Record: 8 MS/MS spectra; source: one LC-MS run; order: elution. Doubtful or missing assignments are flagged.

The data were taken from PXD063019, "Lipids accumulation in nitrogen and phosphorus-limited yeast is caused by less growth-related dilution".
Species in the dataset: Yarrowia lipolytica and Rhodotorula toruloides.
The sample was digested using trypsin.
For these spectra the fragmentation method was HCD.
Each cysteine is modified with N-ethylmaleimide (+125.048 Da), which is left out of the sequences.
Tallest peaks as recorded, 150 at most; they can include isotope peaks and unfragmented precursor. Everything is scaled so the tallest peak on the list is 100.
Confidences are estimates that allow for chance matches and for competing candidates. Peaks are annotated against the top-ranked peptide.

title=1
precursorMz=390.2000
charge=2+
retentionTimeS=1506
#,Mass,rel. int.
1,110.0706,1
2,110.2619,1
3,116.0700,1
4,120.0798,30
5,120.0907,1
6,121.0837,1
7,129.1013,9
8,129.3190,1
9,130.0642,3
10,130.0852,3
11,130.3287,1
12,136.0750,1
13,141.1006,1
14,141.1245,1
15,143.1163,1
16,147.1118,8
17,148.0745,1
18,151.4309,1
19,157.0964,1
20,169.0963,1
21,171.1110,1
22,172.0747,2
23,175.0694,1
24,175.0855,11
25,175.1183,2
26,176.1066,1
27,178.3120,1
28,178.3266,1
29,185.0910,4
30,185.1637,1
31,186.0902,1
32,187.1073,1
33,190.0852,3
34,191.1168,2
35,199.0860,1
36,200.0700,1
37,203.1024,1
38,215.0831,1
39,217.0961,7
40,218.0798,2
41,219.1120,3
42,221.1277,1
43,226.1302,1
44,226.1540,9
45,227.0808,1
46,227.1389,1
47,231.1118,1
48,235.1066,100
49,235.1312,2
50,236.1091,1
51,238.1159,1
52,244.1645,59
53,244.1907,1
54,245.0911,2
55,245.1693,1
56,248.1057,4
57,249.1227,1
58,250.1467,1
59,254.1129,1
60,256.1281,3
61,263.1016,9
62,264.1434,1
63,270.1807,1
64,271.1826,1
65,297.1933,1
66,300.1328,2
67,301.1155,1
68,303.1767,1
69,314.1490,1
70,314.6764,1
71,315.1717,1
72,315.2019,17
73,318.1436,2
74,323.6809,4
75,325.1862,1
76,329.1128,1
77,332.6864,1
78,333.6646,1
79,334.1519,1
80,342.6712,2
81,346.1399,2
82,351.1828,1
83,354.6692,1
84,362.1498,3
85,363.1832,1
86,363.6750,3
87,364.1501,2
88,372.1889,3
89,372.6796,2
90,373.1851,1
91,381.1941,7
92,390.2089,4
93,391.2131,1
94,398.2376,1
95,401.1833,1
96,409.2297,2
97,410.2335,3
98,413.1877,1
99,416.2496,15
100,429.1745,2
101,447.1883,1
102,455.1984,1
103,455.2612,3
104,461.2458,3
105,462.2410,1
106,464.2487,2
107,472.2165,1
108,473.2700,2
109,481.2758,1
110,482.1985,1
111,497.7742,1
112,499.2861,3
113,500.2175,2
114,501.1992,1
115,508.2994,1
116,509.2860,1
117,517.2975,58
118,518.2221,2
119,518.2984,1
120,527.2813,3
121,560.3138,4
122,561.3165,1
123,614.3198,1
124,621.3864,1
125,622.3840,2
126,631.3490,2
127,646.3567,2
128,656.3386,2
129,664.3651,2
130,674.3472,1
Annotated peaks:
y1 +K: 147.1118
y2 +P: 244.1645
y3 +A: 315.2019
y4 +T: 416.2496
y5 +T: 517.2975
y6 +F: 664.3651
y6(2+): 332.6864
b2 +DF: 263.1016
b3 +T: 364.1501
y1-H2O: 129.1013
y1-NH3: 130.0852
y2-H2O: 226.1540
y2-NH3: 227.1389
y3-H2O: 297.1933
y4-H2O: 398.2376
y5-H2O: 499.2861
y5-H2O(2+): 250.1467
y6-H2O: 646.3567
y6-H2O(2+): 323.6809
b2-H2O: 245.0911
b3-H2O: 346.1399
b4-H2O: 447.1883
b5-H2O: 518.2221
a2: 235.1066
parent-H2O(2+): 381.1941
int. AP-CO: 141.1006
int. AP: 169.0963
int. TT-H2O: 185.0910
int. TT: 203.1024
int. FT-CO: 221.1277
int. FT-H2O: 231.1118
int. FT: 249.1227
imm. F: 120.0798
imm. F isotope: 121.0837
a2 isotope: 236.1091
y2 isotope: 245.1693
y5 isotope: 518.2984
Interpretation: DFTTAPK
Confidence: 99%
Close rivals: none
Modified residues: none; Explained intensity: 73%; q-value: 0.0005

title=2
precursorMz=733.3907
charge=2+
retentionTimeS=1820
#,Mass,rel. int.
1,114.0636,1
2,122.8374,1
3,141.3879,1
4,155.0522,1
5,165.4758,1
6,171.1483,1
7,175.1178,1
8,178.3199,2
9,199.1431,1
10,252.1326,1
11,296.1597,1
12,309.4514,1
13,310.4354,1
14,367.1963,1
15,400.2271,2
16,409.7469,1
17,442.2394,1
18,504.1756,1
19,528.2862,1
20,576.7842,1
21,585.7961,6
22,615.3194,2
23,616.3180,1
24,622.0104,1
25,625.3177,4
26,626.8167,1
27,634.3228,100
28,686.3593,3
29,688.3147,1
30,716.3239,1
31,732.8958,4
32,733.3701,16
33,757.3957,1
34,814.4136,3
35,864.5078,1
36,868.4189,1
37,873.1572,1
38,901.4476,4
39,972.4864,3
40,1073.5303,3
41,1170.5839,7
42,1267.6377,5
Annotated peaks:
y1 +R: 175.1178
y4 +PAG: 400.2271
y6 +GA: 528.2862
y7 +S: 615.3194
y8 +A: 686.3593
y9 +A: 757.3957
y10 +G: 814.4136
y11 +S: 901.4476
y12 +A: 972.4864
y13 +T: 1073.5303
y14 +P: 1170.5839
y14(2+): 585.7961
y15 +P: 1267.6377
y15(2+): 634.3228
b2 +VV: 199.1431
y14-H2O(2+): 576.7842
y15-H2O(2+): 625.3177
a2: 171.1483
int. PPT: 296.1597
int. PPTA: 367.1963
y7 isotope: 616.3180
Interpretation: VVPPTASGAASGAPAGR
Confidence: 99%
Close rivals: none
Modified residues: none; Explained intensity: 82%; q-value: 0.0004

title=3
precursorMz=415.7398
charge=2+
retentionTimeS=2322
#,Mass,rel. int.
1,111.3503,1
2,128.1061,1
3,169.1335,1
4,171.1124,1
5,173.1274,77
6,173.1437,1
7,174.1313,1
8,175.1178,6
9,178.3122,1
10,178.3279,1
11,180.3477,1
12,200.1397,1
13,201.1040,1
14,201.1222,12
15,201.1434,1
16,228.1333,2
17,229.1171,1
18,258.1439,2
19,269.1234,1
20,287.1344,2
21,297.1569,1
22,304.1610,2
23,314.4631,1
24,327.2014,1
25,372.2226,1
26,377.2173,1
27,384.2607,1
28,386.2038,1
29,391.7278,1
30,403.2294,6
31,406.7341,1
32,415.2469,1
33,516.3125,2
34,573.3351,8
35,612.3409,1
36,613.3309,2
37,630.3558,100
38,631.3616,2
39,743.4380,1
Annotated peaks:
y1 +R: 175.1178
y2 +E: 304.1610
y3 +V: 403.2294
y4 +L: 516.3125
y5 +G: 573.3351
y6 +G: 630.3558
y7 +L: 743.4380
y7(2+): 372.2226
b2 +SL: 201.1222
b3 +G: 258.1439
y2-NH3: 287.1344
y3-NH3: 386.2038
y6-H2O: 612.3409
y6-NH3: 613.3309
b4-H2O: 297.1569
a2: 173.1274
parent-H2O(2+): 406.7341
int. LG: 171.1124
int. LGG: 228.1333
int. VE: 229.1171
int. GGLV: 327.2014
a2 isotope: 174.1313
y6 isotope: 631.3616
Interpretation: SLGGLVER
Confidence: 99%
Close rivals: none
Modified residues: none; Explained intensity: 96%; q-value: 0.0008

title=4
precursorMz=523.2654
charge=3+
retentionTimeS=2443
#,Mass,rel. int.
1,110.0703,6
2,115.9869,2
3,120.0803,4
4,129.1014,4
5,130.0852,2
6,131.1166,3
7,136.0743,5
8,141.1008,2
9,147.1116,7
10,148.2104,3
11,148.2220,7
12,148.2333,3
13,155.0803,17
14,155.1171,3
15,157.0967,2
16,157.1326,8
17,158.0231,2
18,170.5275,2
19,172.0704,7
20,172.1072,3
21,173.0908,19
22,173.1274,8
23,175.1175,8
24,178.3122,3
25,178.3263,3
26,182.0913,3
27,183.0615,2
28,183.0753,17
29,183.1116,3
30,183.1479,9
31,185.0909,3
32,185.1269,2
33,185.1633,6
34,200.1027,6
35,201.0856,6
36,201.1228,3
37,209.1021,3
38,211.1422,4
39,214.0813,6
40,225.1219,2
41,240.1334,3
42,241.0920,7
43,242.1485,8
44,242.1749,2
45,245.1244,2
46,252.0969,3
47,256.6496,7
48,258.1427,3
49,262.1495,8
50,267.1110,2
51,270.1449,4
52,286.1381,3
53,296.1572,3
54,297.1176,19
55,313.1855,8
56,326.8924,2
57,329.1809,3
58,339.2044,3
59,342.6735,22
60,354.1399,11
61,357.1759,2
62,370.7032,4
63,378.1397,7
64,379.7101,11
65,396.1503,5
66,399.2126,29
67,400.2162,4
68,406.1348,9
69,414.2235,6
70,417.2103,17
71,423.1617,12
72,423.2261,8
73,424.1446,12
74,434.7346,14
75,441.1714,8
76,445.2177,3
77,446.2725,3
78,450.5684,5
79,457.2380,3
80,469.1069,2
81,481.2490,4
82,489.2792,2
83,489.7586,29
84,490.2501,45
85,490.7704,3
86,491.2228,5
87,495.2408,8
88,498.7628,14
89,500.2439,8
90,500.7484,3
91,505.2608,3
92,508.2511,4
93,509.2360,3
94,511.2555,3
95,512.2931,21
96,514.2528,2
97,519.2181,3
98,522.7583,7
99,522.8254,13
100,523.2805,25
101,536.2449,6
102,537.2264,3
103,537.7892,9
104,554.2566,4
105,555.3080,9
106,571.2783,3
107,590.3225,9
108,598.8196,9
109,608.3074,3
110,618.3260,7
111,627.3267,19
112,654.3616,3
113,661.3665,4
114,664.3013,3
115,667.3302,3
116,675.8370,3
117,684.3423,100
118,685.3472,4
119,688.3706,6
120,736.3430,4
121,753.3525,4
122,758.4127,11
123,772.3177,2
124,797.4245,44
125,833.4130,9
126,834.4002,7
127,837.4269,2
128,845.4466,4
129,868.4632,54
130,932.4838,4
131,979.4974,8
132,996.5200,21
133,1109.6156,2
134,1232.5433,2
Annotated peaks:
y1 +R: 175.1175
y2 +S: 262.1495
y3 +H: 399.2126
y4 +L: 512.2931
y4(2+): 256.6496
y5 +D: 627.3267
y6 +G: 684.3423
y6(2+): 342.6735
y7 +I: 797.4245
y8 +A: 868.4632
y8(2+): 434.7346
y9 +Q: 996.5200
y9(2+): 498.7628
y10 +I: 1109.6156
y10(2+): 555.3080
y11(2+) +S: 598.8196
b2 +EA: 201.0856
y2-NH3: 245.1244
y9-NH3: 979.4974
y9-H2O(2+): 489.7586
y9-NH3(2+): 490.2501
y12-H2O(2+): 618.3260
y13-NH3(2+): 675.8370
b2-H2O: 183.0753
b3-H2O: 297.1176
b4-H2O: 354.1399
b5-H2O: 441.1714
b6-H2O: 554.2566
b8-H2O: 753.3525
a2: 173.0908
int. AI-CO: 157.1326
int. NG: 172.0704
int. QA-CO: 172.1072
int. SI-CO: 173.1274
int. SI-H2O: 183.1116
int. AI: 185.1269
int. QA: 200.1027
int. SI: 201.1228
int. GSI-H2O: 240.1334
int. IQ: 242.1485
int. GSI: 258.1427
int. IGD: 286.1381
int. IQA: 313.1855
int. SIQ: 329.1809
int. AIGD: 357.1759
int. SIQA: 400.2162
imm. H: 110.0703
y6 isotope: 685.3472
Interpretation: EANGSIQAIGDLHSR
Confidence: 99%
Close rivals: none
Modified residues: none; Explained intensity: 60%; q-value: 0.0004

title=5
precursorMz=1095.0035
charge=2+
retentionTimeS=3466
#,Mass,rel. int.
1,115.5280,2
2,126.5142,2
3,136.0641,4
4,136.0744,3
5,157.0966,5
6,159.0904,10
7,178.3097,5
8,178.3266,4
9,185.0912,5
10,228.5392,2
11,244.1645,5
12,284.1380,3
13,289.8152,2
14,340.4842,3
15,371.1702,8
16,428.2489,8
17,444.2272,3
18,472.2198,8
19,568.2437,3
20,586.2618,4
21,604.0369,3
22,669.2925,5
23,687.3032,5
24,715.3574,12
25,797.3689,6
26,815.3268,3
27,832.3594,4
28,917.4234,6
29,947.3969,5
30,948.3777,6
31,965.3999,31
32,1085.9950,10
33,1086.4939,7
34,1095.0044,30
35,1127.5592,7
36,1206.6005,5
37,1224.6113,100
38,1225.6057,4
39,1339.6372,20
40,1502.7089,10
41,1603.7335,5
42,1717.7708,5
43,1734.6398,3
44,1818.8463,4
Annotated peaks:
y2 +PK: 244.1645
y4 +PS: 428.2489
y7 +GTE: 715.3574
y9 +SD: 917.4234
y11 +PL: 1127.5592
y12 +P: 1224.6113
y13 +D: 1339.6372
y14 +Y: 1502.7089
y15 +T: 1603.7335
y16 +N: 1717.7708
y17 +T: 1818.8463
b2 +SP: 185.0912
b3 +W: 371.1702
b4 +T: 472.2198
b5 +N: 586.2618
b6 +T: 687.3032
b8 +YD: 965.3999
y12-H2O: 1206.6005
b5-H2O: 568.2437
b6-H2O: 669.2925
b7-H2O: 832.3594
b8-H2O: 947.3969
b8-NH3: 948.3777
a2: 157.0966
a4: 444.2272
parent-H2O(2+): 1085.9950
parent(2+): 1095.0044
int. PW: 284.1380
imm. Y: 136.0744
imm. W: 159.0904
parent-H2O(2+) isotope: 1086.4939
y12 isotope: 1225.6057
Interpretation: SPWTNTYDPPLSDGTEPSPK
Confidence: 99%
Close rivals: none
Modified residues: none; Explained intensity: 90%; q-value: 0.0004

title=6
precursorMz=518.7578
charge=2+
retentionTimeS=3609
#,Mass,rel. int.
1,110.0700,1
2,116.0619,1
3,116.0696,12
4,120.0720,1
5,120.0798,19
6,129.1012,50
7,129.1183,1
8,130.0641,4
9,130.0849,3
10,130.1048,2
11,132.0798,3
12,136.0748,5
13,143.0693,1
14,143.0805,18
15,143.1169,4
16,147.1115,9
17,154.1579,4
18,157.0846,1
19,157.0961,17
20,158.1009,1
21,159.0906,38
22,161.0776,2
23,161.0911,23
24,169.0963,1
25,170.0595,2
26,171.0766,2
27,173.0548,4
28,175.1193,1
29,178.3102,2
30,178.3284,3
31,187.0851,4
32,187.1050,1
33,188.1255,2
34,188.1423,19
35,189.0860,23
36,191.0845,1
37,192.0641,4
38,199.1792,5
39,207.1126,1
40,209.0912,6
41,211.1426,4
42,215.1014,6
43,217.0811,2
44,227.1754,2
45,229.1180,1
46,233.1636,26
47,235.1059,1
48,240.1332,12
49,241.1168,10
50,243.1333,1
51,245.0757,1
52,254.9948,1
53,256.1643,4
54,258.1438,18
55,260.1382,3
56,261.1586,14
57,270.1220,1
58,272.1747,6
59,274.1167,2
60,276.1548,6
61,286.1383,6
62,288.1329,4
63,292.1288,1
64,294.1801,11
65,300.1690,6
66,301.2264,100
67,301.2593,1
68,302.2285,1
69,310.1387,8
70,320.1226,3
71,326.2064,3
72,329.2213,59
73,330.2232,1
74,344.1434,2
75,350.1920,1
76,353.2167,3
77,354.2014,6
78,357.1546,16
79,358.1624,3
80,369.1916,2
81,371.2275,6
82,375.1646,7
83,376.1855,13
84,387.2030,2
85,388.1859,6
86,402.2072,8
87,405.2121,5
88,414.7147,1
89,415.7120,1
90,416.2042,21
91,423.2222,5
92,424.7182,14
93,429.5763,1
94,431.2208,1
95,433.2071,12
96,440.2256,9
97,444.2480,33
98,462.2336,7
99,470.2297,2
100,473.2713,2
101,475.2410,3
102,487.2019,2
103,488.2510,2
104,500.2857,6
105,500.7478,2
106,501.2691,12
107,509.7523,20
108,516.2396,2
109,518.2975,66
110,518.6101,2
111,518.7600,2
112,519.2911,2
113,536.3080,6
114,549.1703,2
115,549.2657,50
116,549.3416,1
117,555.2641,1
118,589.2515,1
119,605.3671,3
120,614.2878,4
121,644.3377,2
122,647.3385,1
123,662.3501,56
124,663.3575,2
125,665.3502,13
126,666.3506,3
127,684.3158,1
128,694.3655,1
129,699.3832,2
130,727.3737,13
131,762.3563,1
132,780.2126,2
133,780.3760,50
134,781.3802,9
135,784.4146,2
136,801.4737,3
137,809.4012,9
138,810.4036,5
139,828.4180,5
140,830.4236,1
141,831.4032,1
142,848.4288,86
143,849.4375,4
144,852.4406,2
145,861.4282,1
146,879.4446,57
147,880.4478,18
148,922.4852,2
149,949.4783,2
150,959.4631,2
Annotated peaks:
y1 +K: 147.1115
y2 +E: 276.1548
y3 +W: 462.2336
y4 +S: 549.2657
y5 +L: 662.3501
y6 +W: 848.4288
y6(2+): 424.7182
y7 +T: 949.4783
y7(2+): 475.2410
b2 +ST: 189.0860
b3 +W: 375.1646
b4 +L: 488.2510
y1-H2O: 129.1012
y1-NH3: 130.0849
y2-H2O: 258.1438
y5-H2O: 644.3377
y6-H2O: 830.4236
y6-NH3: 831.4032
y6-H2O(2+): 415.7120
y6-NH3(2+): 416.2042
b2-H2O: 171.0766
b3-H2O: 357.1546
a2: 161.0911
parent-H2O(2+): 509.7523
parent(2+): 518.7600
int. WLS-H2O: 369.1916
int. WLS: 387.2030
imm. W: 159.0906
y5 isotope: 663.3575
y6 isotope: 849.4375
Interpretation: STWLSWEK
Confidence: 99%
Close rivals: none
Modified residues: none; Explained intensity: 35%; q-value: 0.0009

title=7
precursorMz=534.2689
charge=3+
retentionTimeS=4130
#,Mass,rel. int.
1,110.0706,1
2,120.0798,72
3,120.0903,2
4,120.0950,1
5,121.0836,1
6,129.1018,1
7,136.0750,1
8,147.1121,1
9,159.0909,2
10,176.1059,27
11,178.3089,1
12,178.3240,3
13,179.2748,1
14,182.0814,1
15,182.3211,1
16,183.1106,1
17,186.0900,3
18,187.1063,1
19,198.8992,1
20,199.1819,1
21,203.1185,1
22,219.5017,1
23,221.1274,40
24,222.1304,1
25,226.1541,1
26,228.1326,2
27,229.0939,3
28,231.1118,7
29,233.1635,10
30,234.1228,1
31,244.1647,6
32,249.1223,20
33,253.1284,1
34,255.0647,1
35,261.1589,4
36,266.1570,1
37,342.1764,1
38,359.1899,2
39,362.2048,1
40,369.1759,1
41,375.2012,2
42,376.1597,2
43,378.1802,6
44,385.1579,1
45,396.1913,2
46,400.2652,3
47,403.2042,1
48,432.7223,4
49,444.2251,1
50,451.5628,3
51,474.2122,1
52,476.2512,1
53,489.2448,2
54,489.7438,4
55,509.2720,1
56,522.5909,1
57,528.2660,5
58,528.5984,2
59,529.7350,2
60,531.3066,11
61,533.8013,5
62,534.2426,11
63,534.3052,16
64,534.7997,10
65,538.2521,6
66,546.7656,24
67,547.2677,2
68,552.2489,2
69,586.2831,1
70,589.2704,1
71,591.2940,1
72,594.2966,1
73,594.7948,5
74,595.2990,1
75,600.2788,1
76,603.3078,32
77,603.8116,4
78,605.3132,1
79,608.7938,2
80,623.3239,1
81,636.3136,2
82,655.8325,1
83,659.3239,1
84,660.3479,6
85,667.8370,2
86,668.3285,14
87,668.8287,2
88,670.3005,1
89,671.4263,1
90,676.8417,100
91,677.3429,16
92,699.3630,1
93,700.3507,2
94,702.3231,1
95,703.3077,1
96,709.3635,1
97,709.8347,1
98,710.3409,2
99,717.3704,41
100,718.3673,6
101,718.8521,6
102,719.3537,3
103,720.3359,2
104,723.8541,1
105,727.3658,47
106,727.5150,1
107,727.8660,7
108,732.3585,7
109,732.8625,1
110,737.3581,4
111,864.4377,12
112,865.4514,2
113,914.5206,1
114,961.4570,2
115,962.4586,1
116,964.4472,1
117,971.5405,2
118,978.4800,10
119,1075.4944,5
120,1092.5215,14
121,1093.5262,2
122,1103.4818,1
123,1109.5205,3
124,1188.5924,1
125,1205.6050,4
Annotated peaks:
y1 +K: 147.1121
y2 +P: 244.1647
y3 +R: 400.2652
y4 +M: 531.3066
y4(2+): 266.1570
y5 +E: 660.3479
y6 +G: 717.3704
y6(2+): 359.1899
y7 +F: 864.4377
y7(2+): 432.7223
y8 +N: 978.4800
y8(2+): 489.7438
y9 +N: 1092.5215
y9(2+): 546.7656
y10 +L: 1205.6050
y10(2+): 603.3078
y11(2+) +F: 676.8417
y11(3+): 451.5628
y12(2+) +T: 727.3658
b2 +FT: 249.1223
b3 +F: 396.1913
b4 +L: 509.2720
b6 +NN: 737.3581
y1-H2O: 129.1018
y2-H2O: 226.1541
y6-H2O: 699.3630
y8-NH3: 961.4570
y9-NH3: 1075.4944
y9-NH3(2+): 538.2521
y10-H2O(2+): 594.2966
y10-NH3(2+): 594.7948
y11-H2O(2+): 667.8370
y11-NH3(2+): 668.3285
b2-H2O: 231.1118
b3-H2O: 378.1802
b5-H2O: 605.3132
b6-NH3: 720.3359
a2: 221.1274
a6: 709.3635
parent-H2O(3+): 528.2660
int. LN: 228.1326
int. NN: 229.0939
int. FL-CO: 233.1635
int. FL: 261.1589
int. LNN: 342.1764
int. TFL: 362.2048
int. FLN: 375.2012
int. NNF: 376.1597
int. GEMR: 474.2122
int. TFLN: 476.2512
int. FLNN: 489.2448
imm. F: 120.0798
imm. F isotope: 121.0836
a2 isotope: 222.1304
parent-H2O(3+) isotope: 528.5984
y9(2+) isotope: 547.2677
y10-NH3(2+) isotope: 595.2990
y10(2+) isotope: 603.8116
y11-NH3(2+) isotope: 668.8287
y11(2+) isotope: 677.3429
y6 isotope: 718.3673
y12(2+) isotope: 727.8660
y8-NH3 isotope: 962.4586
y9 isotope: 1093.5262
Interpretation: FTFLNNFGEMRPK
Confidence: 99%
Close rivals: none
Modified residues: none; Explained intensity: 80%; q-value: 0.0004

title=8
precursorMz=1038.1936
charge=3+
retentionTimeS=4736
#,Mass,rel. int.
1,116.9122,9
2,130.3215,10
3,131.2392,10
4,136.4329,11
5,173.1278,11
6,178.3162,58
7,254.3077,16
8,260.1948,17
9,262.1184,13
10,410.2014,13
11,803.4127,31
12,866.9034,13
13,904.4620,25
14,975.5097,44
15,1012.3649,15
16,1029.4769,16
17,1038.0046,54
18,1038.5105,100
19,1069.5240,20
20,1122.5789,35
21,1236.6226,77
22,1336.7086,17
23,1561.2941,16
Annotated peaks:
y2 +IK: 260.1948
y8: 803.4127
y9 +T: 904.4620
y10 +A: 975.5097
y11 +F: 1122.5789
y12 +N: 1236.6226
b21(2+): 1069.5240
int. NF: 262.1184
Interpretation: IGGVAWHPEATLSQSATAVNFATSGADNVIK
Confidence: 60%
Close rivals: none